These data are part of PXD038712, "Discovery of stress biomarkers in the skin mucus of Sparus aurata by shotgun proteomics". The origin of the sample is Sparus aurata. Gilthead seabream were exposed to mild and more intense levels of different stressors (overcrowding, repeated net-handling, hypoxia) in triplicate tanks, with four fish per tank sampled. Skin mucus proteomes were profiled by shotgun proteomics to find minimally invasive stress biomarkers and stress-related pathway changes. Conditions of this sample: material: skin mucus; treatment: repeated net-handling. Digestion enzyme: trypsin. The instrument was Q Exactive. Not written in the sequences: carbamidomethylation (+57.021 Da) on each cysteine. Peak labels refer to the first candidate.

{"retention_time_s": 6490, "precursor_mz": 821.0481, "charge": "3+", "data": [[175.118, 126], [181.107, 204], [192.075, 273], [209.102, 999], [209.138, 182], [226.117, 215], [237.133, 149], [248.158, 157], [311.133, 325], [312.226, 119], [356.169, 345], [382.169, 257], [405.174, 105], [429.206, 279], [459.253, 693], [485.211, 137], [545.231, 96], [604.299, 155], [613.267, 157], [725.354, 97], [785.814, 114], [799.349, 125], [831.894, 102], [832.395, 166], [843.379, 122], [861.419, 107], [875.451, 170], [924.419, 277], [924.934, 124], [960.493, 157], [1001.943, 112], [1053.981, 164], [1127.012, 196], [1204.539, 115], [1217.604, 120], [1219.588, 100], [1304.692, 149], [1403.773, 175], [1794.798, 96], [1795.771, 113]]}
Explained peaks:
248.16 y2
459.25 y4
861.42 y7
960.49 y8
1219.59 y10
831.89 y15 2+
924.93 y16 2+
1127.01 y19 2+
209.10 b2
356.17 b3
485.21 b4
613.27 b5
799.35 b6
1001.94 b17 2+
181.11 a2
405.17 internal-FEQ
832.40 y15 2+ isotope
Top candidate: AHFEQWGGLTDCVVMRDPNTK
Estimated probability: 0.99
Close rivals: none close
Precursor mass error: -3.6 ppm | Explained intensity: 51% | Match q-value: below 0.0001 | Precursor neutral mass: 2460.122 Da | Order not fixed by the main ion series: A1-H2, G7-D11, C12-V13, M15-D17, P18-N19, T20-K21